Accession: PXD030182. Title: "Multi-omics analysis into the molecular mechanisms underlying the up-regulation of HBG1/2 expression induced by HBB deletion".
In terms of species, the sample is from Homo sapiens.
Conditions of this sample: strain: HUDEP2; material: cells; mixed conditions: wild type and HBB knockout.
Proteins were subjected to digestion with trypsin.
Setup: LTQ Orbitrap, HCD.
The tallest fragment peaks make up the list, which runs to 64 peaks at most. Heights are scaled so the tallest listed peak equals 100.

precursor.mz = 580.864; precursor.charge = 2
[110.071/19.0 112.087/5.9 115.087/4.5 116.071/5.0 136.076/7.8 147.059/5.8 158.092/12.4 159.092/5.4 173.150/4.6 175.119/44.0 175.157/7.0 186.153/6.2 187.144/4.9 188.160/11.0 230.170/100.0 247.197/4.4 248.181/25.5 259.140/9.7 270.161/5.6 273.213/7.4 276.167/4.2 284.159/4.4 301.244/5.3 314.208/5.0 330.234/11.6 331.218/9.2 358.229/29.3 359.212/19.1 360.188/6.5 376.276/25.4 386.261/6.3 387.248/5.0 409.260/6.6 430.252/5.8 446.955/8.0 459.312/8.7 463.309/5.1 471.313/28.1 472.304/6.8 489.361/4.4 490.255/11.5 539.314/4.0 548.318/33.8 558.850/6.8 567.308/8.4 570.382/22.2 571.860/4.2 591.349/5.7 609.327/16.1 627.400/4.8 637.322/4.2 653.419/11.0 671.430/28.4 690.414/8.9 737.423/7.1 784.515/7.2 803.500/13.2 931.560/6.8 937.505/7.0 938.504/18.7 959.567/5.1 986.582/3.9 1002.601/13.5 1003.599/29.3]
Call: [+229.1629]-QLVTITTR
Probability: 0.99
Monoisotopic mass: 1159.7128 Da
Intensity explained: 46%
Backbone bonds with an ion: 7 of 7
Protein: ARF GTPase-activating protein GIT1 (GIT1, Q9Y2X7)
Labelled peaks:
112.087,immonium R-NH3
158.092,y1-NH3
175.119,y1
230.170,cleaved tag
259.140,y2-NH3
276.167,y2
314.208,int(LVT)
330.234,a1
358.229,b1
360.188,y3-NH3
471.313,b2
570.382,b3
571.860,p-H2O++
591.349,y5
653.419,b4-H2O
671.430,b4
690.414,y6
784.515,b5
803.500,y7